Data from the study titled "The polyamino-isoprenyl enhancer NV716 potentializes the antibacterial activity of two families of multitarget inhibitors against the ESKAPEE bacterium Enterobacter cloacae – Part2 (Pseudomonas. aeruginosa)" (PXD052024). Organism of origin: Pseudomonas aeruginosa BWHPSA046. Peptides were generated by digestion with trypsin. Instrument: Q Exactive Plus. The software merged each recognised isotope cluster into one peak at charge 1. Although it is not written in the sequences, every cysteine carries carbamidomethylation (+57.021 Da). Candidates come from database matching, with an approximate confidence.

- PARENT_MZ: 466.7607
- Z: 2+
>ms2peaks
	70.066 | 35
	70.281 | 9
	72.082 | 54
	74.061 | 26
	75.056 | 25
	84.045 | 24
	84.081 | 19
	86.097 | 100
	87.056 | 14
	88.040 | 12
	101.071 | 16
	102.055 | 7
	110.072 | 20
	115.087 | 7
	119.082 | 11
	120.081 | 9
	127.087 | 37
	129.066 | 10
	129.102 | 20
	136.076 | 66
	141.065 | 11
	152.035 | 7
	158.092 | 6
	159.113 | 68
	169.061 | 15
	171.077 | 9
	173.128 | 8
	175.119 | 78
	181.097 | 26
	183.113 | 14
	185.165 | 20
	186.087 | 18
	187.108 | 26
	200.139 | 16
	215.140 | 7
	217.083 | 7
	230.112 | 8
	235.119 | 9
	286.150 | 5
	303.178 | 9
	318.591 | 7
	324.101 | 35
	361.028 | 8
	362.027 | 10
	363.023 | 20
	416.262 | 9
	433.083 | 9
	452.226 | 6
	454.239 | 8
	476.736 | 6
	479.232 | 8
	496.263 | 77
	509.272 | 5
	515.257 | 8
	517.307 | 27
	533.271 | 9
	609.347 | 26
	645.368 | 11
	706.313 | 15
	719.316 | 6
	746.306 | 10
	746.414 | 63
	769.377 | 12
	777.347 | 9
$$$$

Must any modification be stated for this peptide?
No, nothing to report.

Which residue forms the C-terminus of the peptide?
R, that is, arginine.

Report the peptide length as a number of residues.
Number of residues: 8.

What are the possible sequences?
- SVTQTLQR (99%)

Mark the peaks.
imm L/I (86.097); y1 (175.119); a2 (159.113); y6 (746.414); imm V (72.082); y4 (517.307); imm T (74.061); b2 (187.108); imm Q-NH3 (84.045); imm Q (101.071); y5 (645.368); y2 (303.178); y3 (416.262); y1-NH3 (158.092); y2-NH3 (286.150)

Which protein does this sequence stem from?
Glycerol-3-phosphate acyltransferase (plsB, Q9HXW7), residues 709 to 716.

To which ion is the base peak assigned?
m/z 86.097 is labelled imm L/I, which refers to the immonium ion of leucine or isoleucine.

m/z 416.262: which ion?
m/z 416.262 is assigned as y3, that is, the last 3 residues (LQR), charge 1+.

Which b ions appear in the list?
b2.